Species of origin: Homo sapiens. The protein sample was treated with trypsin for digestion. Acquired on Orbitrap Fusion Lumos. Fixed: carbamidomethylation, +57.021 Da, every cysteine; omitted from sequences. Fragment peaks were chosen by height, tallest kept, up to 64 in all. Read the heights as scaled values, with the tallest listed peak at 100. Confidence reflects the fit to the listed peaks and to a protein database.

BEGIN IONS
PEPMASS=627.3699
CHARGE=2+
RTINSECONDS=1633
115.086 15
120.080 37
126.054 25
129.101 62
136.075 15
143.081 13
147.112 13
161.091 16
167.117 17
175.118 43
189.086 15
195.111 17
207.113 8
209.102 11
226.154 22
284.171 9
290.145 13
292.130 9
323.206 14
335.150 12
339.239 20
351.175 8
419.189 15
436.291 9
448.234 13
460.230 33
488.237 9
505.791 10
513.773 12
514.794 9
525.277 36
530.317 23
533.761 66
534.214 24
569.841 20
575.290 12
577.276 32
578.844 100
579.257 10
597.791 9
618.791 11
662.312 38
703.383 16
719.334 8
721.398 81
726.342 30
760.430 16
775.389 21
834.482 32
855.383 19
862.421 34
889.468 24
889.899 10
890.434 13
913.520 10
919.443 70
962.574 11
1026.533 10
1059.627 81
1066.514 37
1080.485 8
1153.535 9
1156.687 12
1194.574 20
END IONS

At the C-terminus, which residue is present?
Lysine, symbol K.

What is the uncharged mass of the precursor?
1252.725 Da, where the mass equals 2 times (m/z − 1.00728).

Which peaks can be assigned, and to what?
y1 147.112, y2 284.171, y5 525.277, y7 721.398, y8 834.482, y9 962.574, y10 1059.627, y10++ 530.317, y11 1156.687, y11++ 578.844, b2 195.111, y1-H2O 129.101, y7-H2O 703.383, y11-H2O++ 569.841, a2 167.117, internal PPK 323.206, internal PKL 339.239, internal PPKL 436.291, internal PVGPSH 575.290

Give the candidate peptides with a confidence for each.
PPPKLPVGPSHK
Match probability: 99%

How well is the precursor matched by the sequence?
The calculated m/z equals 627.3719; accordingly, the error equals -3.1 ppm.

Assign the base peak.
Assignment for m/z 578.844: y11++, i.e. the last 11 residues (PPKLPVGPSHK), charge 2+.

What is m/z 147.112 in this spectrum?
Peak at m/z 147.112, assigned y1: the last residue (K), charge 1+.